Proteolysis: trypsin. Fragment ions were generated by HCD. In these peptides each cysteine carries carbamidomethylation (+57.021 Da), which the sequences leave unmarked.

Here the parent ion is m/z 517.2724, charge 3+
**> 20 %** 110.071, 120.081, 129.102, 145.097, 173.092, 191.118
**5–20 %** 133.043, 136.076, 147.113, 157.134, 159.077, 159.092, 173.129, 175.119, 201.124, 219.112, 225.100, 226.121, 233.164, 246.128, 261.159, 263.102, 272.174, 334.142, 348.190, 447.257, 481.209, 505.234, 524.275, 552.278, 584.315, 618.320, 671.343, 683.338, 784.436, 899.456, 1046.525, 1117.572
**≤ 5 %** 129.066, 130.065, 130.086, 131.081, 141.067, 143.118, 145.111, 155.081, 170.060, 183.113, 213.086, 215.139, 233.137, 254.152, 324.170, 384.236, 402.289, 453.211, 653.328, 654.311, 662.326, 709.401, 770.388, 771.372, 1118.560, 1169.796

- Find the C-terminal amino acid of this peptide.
  K, lysine.

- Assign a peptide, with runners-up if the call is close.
  TAIFAFN[+0.9840]ISHVSNK, 99%

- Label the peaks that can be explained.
  110.071 Imm-H | 120.081 Imm-F | 129.102 y1-H2O | 130.086 y1-NH3 | 131.081 y2(2+) | 145.097 a2 | 147.113 y1 | 155.081 b2-H2O | 173.092 b2 | 173.129 internal-IS-CO | 183.113 internal-IS-H2O | 191.118 internal-FA-CO | 201.124 internal-IS | 219.112 internal-FA | 225.100 internal-SH | 261.159 y2 | 263.102 internal-FN[+0.9840] | 324.170 internal-SHV | 334.142 internal-AFN[+0.9840] | 348.190 y3 | 447.257 y4 | 453.211 internal-N[+0.9840]ISH | 481.209 internal-FAFN[+0.9840] | 552.278 b10(2+) | 584.315 y5 | 653.328 y6-H2O | 654.311 y6-NH3 | 671.343 y6 | 784.436 y7 | 899.456 y8 | 1046.525 y9 | 1117.572 y10

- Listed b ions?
  b2 and b10.